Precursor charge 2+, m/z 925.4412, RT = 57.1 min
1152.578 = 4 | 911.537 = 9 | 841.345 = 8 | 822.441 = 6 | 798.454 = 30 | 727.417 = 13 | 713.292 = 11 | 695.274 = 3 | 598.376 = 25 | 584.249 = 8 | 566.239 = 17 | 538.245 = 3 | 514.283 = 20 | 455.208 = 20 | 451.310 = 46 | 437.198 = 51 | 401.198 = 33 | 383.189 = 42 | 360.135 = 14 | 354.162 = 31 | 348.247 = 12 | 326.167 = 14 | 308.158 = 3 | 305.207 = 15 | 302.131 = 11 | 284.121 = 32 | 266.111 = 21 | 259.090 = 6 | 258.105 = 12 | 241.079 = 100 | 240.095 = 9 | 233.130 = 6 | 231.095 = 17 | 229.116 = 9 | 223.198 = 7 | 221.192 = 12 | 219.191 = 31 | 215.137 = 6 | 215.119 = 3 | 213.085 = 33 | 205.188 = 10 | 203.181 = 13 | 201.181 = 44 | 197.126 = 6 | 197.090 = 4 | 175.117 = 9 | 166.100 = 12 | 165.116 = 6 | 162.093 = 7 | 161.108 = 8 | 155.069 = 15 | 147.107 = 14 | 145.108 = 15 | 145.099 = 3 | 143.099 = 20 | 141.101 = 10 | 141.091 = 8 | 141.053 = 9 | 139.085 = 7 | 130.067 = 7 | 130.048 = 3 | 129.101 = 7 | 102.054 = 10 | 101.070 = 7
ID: [Acetyl]-SELT[Phospho]EEQIAEFK[iTRAQ8plex] (more likely than not, 65%); else [Acetyl]-S[Phospho]ELTEEQIAEFK[iTRAQ8plex] (less likely, 35%)
Protein's organism: Drosophila melanogaster
Observed mass: 1848.868 Da
Fragment ions, taking the likeliest candidate: 451.310 is y1 +K[iTRAQ8plex], 598.376 is y2 +F, 727.417 is y3 +E, 798.454 is y4 +A, 911.537 is y5 +I, 130.048 is b1 +[Acetyl]-S, 259.090 is b2 +E, 241.079 is b2-H2O, 354.162 is b3-H2O, 455.208 is b4-H3PO4, 584.249 is b5-H3PO4, 713.292 is b6-H3PO4, 841.345 is b7-H3PO4, 102.054 is a1, 231.095 is a2, 101.070 is immonium Q, 305.207 is whole tag

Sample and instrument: The sample was sourced from Drosophila melanogaster. Male reproductive systems (testis, accessory gland, ejaculatory duct and bulb) dissected; proteins extracted, digested, iTRAQ-labelled, phosphopeptides enriched with TiO2; LC-MS/MS on Q Exactive HF. The sample: material: male reproductive system (testis, accessory gland, ejaculatory duct, ejaculatory bulb); extract: TiO2 phosphopeptide enrichment; mixed conditions: Wolbachia wMel-infected and uninfected males, 3 replicates each. The peptides come from proteins digested with trypsin. Acquired on Q Exactive HF with HCD.